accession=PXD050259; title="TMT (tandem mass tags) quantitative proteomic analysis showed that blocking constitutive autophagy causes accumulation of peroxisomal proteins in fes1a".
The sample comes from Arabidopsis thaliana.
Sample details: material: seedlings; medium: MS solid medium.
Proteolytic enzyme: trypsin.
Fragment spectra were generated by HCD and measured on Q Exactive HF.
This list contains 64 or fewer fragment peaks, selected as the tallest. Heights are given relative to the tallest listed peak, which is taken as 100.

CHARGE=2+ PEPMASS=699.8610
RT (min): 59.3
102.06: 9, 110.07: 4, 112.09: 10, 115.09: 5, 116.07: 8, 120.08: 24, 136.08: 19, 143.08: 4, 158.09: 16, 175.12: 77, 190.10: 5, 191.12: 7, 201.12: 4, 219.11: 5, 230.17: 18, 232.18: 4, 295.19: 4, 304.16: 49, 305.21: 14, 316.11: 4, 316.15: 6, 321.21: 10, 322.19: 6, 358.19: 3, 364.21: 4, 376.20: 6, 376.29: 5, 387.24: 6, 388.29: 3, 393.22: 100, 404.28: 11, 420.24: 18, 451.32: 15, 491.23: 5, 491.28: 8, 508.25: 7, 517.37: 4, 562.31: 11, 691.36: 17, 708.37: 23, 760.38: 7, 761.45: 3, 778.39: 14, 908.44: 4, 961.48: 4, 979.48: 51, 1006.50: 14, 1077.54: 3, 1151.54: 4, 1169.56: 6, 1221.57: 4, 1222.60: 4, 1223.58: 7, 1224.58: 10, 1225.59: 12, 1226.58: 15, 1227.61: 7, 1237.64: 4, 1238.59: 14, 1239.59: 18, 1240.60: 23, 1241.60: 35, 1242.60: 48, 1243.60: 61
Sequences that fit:
* (tmtpro)-DAAESLDAFR - 99%
Modifications: a TMTpro tag on the N-terminus; Monoisotopic mass: 1397.7111 Da; Bond coverage: 9 of 9; Residues the ladder does not order: none
Annotation: 393.22 y3, 175.12 y1, 979.48 y9, 120.08 imm. F, 708.37 y6, 420.24 b1, 691.36 b4, 158.09 y1-NH3, 305.21 intact tag, 778.39 b5, 1006.50 b7, 562.31 b3, 112.09 imm. R-NH3, 102.06 imm. E, 491.28 b2, 191.12 internal-AF-CO, 760.38 b5-H2O, 508.25 y4, 322.19 y2, 316.15 internal-SLD, 376.20 y3-NH3, 491.23 y4-NH3, 115.09 internal-AA-CO, 219.11 internal-AF, 908.44 y8, 143.08 internal-AA, 201.12 internal-SL, 961.48 y9-H2O, 1077.54 b8